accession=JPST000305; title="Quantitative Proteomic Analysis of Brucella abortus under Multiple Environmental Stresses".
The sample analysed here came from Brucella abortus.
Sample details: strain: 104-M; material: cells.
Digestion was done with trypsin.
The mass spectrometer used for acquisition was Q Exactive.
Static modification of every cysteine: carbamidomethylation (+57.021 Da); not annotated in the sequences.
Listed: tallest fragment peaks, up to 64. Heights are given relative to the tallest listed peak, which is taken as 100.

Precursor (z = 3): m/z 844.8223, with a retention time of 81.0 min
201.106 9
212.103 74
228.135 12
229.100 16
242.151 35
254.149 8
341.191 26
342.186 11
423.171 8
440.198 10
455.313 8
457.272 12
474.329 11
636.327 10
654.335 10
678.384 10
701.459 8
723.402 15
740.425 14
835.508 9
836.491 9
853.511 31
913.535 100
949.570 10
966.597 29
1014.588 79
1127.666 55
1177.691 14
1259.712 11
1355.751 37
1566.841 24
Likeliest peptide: LQASILNLLPNPMLTPDQVTLLK
Confidence: 90%
Modifications: none | Formula: C115H198N28O33S | Precursor error: +2.1 ppm | From protein: NADH-ubiquinone oxidoreductase 39 kd subunit (BAB2_1002, Q2YJP7) | Position in protein: 257-279 | Taxon: Brucella abortus | Observed mass: 2531.445 Da
Assigned peaks: 474.329 [y_4], 701.459 [y_6], 913.535 [y_8], 457.272 [y_8^2], 1014.588 [y_9], 1127.666 [y_10], 1355.751 [y_12], 678.384 [y_12^2], 1566.841 [y_14], 242.151 [b_2], 740.425 [b_7], 853.511 [b_8], 966.597 [b_9], 1177.691 [b_11], 723.402 [b_7-17], 835.508 [b_8-18], 836.491 [b_8-17], 949.570 [b_9-17], 201.106 [PM-28 internal], 212.103 [PN internal], 228.135 [LN internal], 229.100 [PM internal], 342.186 [PML internal], 440.198 [PNPM internal]